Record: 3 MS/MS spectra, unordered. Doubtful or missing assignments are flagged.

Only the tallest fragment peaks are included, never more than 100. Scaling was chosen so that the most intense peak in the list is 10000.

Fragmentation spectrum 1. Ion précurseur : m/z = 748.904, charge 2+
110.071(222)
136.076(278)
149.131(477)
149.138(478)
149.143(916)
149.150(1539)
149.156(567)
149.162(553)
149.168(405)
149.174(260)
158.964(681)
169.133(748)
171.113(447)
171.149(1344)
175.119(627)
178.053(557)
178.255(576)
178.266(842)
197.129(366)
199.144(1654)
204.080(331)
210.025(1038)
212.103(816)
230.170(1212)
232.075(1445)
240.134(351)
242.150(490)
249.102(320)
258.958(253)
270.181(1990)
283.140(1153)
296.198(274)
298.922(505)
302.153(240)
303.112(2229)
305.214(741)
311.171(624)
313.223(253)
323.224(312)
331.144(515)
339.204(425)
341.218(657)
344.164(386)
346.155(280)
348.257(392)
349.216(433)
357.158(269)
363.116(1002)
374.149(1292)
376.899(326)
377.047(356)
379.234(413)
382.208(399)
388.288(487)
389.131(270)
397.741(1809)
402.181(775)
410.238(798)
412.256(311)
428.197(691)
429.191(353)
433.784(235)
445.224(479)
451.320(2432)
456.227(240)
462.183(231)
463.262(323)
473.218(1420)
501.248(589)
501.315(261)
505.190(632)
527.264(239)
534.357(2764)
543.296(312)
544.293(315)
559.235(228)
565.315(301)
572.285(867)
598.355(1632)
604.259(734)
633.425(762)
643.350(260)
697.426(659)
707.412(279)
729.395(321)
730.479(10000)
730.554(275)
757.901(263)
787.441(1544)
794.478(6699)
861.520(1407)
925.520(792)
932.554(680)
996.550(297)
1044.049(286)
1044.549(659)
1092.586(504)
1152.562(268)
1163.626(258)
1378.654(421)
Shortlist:
  VVAAC(cam)AMPVM(ox)K(tmtpro) 99%
Cleavages seen: 9 of 10
Peak identities: 451.320: y1; 598.355: y2; 697.426: y3; 794.478: y4; 925.520: y5; 463.262: y5^2+; 996.550: y6; 199.144: b2; 270.181: b3; 341.218: b4; 501.248: b5; 572.285: b6; 534.357: y2-64; 633.425: y3-64; 730.479: y4-64; 861.520: y5-64; 932.554: y6-64; 1092.586: y7-64; 1163.626: y8-64; 171.149: a2; 313.223: a4; 544.293: a6; 242.150: internal VAA; 303.112: internal AAC(cam); 344.164: internal PVM(ox); 363.116: internal C(cam)AM; 374.149: internal AAC(cam)A; 402.181: internal VAAC(cam); 305.214: cleaved tag

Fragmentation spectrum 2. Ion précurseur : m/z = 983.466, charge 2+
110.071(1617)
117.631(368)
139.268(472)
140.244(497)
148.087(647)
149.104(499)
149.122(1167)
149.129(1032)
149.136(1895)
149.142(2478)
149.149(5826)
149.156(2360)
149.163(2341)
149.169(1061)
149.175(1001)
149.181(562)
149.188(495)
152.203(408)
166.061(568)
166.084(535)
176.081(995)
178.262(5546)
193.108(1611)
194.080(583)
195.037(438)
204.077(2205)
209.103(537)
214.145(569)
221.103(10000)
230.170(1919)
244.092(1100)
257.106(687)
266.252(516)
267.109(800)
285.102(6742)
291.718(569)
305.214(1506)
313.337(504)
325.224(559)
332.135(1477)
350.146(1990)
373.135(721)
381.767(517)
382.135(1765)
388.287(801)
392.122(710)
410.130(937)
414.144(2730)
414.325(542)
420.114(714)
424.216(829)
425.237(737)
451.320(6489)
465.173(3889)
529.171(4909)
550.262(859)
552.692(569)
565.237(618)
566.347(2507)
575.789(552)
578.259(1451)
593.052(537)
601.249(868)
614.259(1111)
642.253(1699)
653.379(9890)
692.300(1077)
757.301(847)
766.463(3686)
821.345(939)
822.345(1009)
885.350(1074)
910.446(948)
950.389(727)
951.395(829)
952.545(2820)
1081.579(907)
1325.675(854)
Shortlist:
  M(ox)HEDINEEWISDK(tmtpro) 80%
  MH(ox)EDINEEWISDK(tmtpro) 15%
Peak identities, taking the likeliest candidate: 451.320: y1; 566.347: y2; 653.379: y3; 766.463: y4; 952.545: y5; 1081.579: y6; 285.102: b2; 414.144: b3; 529.171: b4; 642.253: b5; 885.350: b7; 221.103: b2-64; 350.146: b3-64; 465.173: b4-64; 578.259: b5-64; 692.300: b6-64; 821.345: b7-64; 950.389: b8-64; 257.106: a2; 614.259: a5; 373.135: internal NEE; 382.135: internal HED; 110.071: imm(H); 305.214: cleaved tag; 951.395: b8-64 13C

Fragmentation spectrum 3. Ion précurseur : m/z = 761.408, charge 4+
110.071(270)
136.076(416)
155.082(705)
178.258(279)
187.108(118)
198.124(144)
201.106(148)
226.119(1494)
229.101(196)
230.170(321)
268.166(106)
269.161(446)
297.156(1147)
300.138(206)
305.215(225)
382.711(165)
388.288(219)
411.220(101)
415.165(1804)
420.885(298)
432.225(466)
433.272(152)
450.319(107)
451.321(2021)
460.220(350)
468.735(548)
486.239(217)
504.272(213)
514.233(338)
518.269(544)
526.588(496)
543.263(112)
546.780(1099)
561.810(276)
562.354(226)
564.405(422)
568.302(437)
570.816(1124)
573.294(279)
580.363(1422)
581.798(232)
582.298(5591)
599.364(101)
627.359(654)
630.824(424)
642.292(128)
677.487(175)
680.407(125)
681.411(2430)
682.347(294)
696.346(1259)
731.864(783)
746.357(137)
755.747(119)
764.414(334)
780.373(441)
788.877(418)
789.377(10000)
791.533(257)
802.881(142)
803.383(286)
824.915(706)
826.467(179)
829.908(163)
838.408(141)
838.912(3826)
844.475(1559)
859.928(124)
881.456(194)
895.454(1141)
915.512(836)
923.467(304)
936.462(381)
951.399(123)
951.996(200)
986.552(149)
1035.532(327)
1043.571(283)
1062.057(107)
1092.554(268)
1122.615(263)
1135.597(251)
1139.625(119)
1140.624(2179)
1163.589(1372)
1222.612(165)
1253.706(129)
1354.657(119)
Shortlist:
  (tmtpro)-QGHHGDVGAPMADVILPGAAYTEK(tmtpro) 99%
Cleavages seen: 22 of 23
Peak identities: 451.321: y1; 580.363: y2; 681.411: y3; 844.475: y4; 915.512: y5; 986.552: y6; 1043.571: y7; 1140.624: y8; 570.816: y8^2+; 1253.706: y9; 826.467: y13^2+; 433.272: b1; 627.359: b3; 764.414: b4; 382.711: b4^2+; 411.220: b5^2+; 936.462: b6; 468.735: b6^2+; 1035.532: b7; 518.269: b7^2+; 1092.554: b8; 546.780: b8^2+; 1163.589: b9; 582.298: b9^2+; 630.824: b10^2+; 420.885: b10^3+; 696.346: b11^2+; 731.864: b12^2+; 789.377: b13^2+; 526.588: b13^3+; 838.912: b14^2+; 895.454: b15^2+; 951.996: b16^2+; 562.354: y2-18; 1122.615: y8-18; 561.810: y8-18^2+; 460.220: b6-17^2+; 573.294: b9-18^2+; 780.373: b13-18^2+; 829.908: b14-18^2+; 599.364: a3; 1135.597: a9; 155.082: internal PG; 201.106: internal PM-28; 226.119: internal GAP; 229.101: internal PM; 268.166: internal LPG; 297.156: internal PGAA; 300.138: internal APM; 415.165: internal PMAD; 514.233: internal PMADV; 110.071: imm(H); 136.076: imm(Y); 305.215: cleaved tag

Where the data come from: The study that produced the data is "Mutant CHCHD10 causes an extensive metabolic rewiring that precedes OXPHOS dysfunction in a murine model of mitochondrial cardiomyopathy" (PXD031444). The specimen is from Mus musculus. The digestion used trypsin. These are HCD spectra acquired on Orbitrap Fusion Lumos.